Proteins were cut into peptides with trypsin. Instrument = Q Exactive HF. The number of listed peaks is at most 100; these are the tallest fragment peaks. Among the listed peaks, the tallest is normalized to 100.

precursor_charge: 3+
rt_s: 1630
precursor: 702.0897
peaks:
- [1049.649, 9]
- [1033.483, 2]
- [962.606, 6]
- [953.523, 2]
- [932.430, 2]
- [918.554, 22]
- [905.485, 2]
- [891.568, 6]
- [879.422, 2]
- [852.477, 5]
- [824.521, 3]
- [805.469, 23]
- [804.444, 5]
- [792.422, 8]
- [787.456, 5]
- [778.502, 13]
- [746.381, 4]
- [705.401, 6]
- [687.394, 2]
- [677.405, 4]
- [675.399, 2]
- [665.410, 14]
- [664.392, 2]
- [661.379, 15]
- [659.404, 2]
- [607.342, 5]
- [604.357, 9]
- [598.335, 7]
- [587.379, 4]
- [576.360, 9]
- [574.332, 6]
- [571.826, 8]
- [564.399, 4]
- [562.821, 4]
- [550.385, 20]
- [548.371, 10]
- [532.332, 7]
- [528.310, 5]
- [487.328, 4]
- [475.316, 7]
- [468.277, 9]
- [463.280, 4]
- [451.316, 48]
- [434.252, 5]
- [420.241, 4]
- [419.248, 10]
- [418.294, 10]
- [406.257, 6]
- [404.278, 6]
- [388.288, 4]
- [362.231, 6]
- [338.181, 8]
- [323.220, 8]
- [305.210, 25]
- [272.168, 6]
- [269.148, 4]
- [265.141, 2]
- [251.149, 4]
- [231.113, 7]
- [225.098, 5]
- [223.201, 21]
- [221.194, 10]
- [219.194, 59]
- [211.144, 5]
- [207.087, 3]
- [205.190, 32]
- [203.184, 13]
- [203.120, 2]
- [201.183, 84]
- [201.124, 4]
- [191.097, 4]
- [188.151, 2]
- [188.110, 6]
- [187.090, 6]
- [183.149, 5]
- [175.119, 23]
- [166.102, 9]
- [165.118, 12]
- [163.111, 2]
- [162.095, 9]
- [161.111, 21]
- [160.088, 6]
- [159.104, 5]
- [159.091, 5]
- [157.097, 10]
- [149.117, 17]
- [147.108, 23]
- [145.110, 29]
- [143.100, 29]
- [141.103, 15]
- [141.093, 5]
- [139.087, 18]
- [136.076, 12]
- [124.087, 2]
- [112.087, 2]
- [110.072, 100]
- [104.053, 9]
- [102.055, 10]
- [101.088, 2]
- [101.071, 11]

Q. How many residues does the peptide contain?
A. Residues: 14.

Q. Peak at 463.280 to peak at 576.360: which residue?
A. The distance between the peaks is 113.080, which fits the residue mass of leucine or isoleucine (L/I), 113.084.

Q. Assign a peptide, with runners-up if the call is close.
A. [+304.2054]-TGLTQLHSALLDVK[+304.2054]
ID confidence: 99%

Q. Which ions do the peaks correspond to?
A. imm Q (101.071); imm H (110.072); intact tag (305.210); internal-LHS (338.181); b1 (406.257); y1 (451.316); b2 (463.280); b7++ (528.310); a3 (548.371); y2 (550.385); b8-H2O++ (562.821); b8++ (571.826); b3 (576.360); b9-H2O++ (598.335); b9++ (607.342); b4-H2O (659.404); y3 (665.410); b4 (677.405); y4 (778.502); b5-H2O (787.456); b5 (805.469); y5 (891.568); b6 (918.554); y6 (962.606); y7 (1049.649)